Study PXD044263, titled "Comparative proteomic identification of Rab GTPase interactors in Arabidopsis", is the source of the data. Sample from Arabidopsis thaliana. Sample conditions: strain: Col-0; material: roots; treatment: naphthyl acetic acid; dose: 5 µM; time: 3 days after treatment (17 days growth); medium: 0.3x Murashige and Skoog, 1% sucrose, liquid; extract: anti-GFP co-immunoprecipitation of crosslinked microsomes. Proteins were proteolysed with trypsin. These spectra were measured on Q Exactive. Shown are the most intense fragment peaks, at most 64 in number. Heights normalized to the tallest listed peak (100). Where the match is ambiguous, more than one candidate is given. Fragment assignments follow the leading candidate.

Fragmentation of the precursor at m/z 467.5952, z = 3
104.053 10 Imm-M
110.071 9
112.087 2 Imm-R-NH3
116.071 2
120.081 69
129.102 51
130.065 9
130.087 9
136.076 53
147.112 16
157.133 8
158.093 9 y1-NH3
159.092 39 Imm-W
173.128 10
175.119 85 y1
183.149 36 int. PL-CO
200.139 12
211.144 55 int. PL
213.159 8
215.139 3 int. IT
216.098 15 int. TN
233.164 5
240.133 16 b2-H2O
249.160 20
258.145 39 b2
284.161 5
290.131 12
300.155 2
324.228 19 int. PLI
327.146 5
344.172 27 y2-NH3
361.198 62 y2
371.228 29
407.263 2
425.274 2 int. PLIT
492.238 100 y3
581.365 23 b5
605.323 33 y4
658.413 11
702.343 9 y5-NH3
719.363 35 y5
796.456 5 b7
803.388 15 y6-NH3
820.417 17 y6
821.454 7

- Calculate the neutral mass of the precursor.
  A neutral mass of 1399.764 Da follows from (m/z − 1.00728) × 3.

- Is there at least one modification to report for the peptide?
  No, none to report.

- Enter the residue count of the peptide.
  11 residues.

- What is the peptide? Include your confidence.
  KEPLITNIMWR
Conf.: confident, 99%

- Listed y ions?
  y1, y2, y3, y4, y5 and y6.

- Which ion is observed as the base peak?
  The peak at m/z 492.238 comes from y3, that is, the last 3 residues (MWR), charge 1+.

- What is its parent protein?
  Calcium-transporting ATPase 8, plasma membrane-type (ACA8, Q9LF79), residues 908 to 918 (not unique: other genes encoding it, 3).